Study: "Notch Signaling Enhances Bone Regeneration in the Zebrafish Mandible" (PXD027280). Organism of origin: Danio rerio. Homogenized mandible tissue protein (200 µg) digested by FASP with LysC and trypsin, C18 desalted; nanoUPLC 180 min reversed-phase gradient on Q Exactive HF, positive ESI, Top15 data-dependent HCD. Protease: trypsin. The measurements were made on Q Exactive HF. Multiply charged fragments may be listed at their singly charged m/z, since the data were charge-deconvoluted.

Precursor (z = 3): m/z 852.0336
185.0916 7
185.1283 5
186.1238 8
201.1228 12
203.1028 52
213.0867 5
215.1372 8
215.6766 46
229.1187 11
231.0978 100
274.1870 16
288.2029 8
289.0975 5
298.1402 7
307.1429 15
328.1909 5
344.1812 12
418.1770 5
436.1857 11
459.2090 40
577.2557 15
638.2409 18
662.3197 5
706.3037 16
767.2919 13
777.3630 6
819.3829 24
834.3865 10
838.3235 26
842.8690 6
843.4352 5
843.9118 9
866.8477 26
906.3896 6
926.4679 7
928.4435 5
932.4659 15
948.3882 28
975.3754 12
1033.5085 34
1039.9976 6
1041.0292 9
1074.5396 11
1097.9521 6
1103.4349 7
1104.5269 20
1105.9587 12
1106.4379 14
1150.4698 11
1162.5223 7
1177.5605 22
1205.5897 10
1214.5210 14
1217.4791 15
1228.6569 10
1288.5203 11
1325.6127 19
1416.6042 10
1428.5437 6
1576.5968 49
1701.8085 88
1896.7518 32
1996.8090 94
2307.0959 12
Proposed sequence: TELDVTYGVC(cam)QANQHAESDEC(cam)K
P(correct): 0.99
Modified residues: carbamidomethylation on C10 and carbamidomethylation on C21
Precursor error: +1.6 ppm
Intensity explained: 51%
Bond coverage: 17 of 21
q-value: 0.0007
Source protein: Serine/threonine-protein kinase VRK3 (vrk3, A0A8M1N4J9)
Protein's organism: Danio rerio
Precursor neutral mass: 2553.079 Da
Residues whose order the peaks leave open: T1-E2, G8-V9, S18-D19, C21-K22
Interpreted peaks:
int VT: 201.12
a_2: 203.10
b_2-H2O: 213.09
int LD: 229.12
b_2: 231.10
int C(cam)Q: 289.10
y_2: 307.14
b_3: 344.18
y_3-H2O: 418.18
y_3: 436.19
b_4: 459.21
y_5: 638.24
y_6: 767.29
y_7: 838.32
y_15²⁺: 866.85
y_16²⁺: 948.39
y_8: 975.38
y_9: 1103.43
y_19²⁺: 1105.96
y_20²⁺: 1162.52
y_10: 1217.48
y_11: 1288.52
y_12: 1416.60
y_13: 1576.60
y_17: 1996.81